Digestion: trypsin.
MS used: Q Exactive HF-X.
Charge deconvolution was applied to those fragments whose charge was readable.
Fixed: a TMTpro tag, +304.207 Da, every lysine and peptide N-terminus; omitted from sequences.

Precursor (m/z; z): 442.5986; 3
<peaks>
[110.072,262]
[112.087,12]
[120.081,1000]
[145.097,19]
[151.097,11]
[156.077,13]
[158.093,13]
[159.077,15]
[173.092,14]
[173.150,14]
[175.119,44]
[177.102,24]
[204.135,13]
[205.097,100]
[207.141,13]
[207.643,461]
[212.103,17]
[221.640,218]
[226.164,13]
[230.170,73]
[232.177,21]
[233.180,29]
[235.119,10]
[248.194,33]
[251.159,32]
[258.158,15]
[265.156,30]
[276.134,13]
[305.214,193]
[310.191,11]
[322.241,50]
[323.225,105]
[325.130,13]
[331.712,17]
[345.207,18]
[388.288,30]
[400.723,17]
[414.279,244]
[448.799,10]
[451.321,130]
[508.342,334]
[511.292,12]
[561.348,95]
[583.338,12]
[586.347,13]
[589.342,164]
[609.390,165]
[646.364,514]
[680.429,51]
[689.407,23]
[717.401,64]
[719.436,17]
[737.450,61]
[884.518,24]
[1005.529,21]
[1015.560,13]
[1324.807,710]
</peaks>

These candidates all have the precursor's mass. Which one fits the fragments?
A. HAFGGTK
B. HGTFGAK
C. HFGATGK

C, which is HFGATGK. Matched b and y fragment ions: 6 for A, 4 for B and 11 for C.

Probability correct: 99%
Peak assignments: 110.072: immonium H, 120.081: immonium F, 145.097: internal AT-28, 159.077: internal TG, 173.092: internal AT, 177.102: internal FG-28, 205.097: internal FG, 221.640: b1(2+), 226.164: y1(2+), 276.134: internal FGA, 305.214: intact tag, 331.712: y4-18(2+), 400.723: b5-18(2+), 414.279: a1, 451.321: y1, 508.342: y2, 561.348: a2, 589.342: b2, 609.390: y3, 646.364: b3, 680.429: y4, 689.407: a4, 717.401: b4, 719.436: y5-18, 737.450: y5, 884.518: y6